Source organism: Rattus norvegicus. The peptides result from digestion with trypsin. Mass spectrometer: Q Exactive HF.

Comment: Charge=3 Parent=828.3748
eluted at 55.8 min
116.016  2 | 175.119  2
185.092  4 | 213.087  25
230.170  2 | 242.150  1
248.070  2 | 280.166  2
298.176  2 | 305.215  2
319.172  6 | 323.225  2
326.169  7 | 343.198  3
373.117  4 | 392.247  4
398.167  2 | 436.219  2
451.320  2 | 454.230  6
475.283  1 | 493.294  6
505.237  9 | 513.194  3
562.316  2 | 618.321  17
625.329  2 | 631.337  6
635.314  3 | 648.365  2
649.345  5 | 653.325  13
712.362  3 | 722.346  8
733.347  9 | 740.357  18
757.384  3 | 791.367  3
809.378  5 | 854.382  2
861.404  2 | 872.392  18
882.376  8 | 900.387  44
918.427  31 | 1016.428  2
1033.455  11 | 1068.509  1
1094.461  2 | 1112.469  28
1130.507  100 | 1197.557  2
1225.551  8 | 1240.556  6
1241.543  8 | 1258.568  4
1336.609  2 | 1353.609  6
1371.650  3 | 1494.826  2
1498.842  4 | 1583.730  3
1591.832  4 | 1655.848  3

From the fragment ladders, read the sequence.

The precursor at m/z 828.3748 with charge 3+ has a neutral mass of 2482.103 Da.

We read the y series from the C-terminus, starting from water plus a proton (19.018):
y1 175.119: +156.101 = R
y3 319.172: +144.053 = perhaps G + S (order unknown)
y ion 505.237: +186.065 = perhaps W, or A + D, or E + G (order unknown)
y ion 618.321: +113.084 = L/I
y ion 733.347: +115.026 = D
y ion 861.404: +128.057 = Q
y ion 918.427: +57.023 = G
y ion 1033.455: +115.028 = tentatively D
y ion 1130.507: +97.052 = P
y ion 1258.568: +128.061 = Q
y ion 1371.650: +113.082 = L/I
y ion 1583.730: +212.080 = perhaps D + P (order unknown)
Subtracting the last y ion from MH+: 899.38 = an unassigned stretch

The b-ion series, read from the N-terminus, with a start of 1.007 (one proton):
b1 392.247: +391.240 = S with the terminal +304.21
b2 493.294: +101.047 = T
b3 653.325: +160.031 = C(+57.02)
b4 740.357: +87.032 = S
b5 900.387: +160.030 = C(+57.02)
b7 1112.469: +212.082 = perhaps D + P (order unknown)
b8 1225.551: +113.082 = L/I
b9 1353.609: +128.058 = Q

Reading, N- to C-terminus: (tmtpro)-STC(cam)SC(cam){212.082}LQP{115.028}GQDL{186.065}{144.053}R (unresolved stretches are given as masses). L stands for leucine or isoleucine, which have the same mass.

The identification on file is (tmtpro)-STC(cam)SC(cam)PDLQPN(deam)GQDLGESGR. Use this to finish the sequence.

212.082 Da is PD, whose residues add up to 212.080.
115.028 Da is N(deam), whose residues add up to 115.027.
186.065 Da is GE, whose residues add up to 186.064.
144.053 Da is SG, whose residues add up to 144.053.
Total: 2482.103 Da calculated, 2482.103 Da from the precursor.

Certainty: 0.99
Labelled peaks: 175.119 = y_1, 185.092 = int. PD-CO, 213.087 = int. PD, 242.150 = int. LQ, 248.070 = int. C(cam)S, 305.215 = intact tag, 319.172 = y_3, 326.169 = int. PDL, 373.117 = int. C(cam)PD, 392.247 = b_1, 398.167 = int. QPN(deam)G, 454.230 = int. PDLQ, 475.283 = b_2-H2O, 493.294 = b_2, 505.237 = y_5, 513.194 = int. PN(deam)GQD, 618.321 = y_6, 625.329 = a_3, 635.314 = b_3-H2O, 653.325 = b_3, 712.362 = a_4, 722.346 = b_4-H2O, 733.347 = y_7, 740.357 = b_4, 861.404 = y_8, 872.392 = y_16++, 882.376 = b_5-H2O, 900.387 = b_5, 918.427 = y_9, 1016.428 = y_10-NH3, 1033.455 = y_10, 1094.461 = b_7-H2O, 1112.469 = b_7, 1130.507 = y_11, 1197.557 = a_8, 1225.551 = b_8, 1240.556 = y_12-H2O, 1241.543 = y_12-NH3, 1258.568 = y_12, 1353.609 = b_9, 1371.650 = y_13, 1583.730 = y_15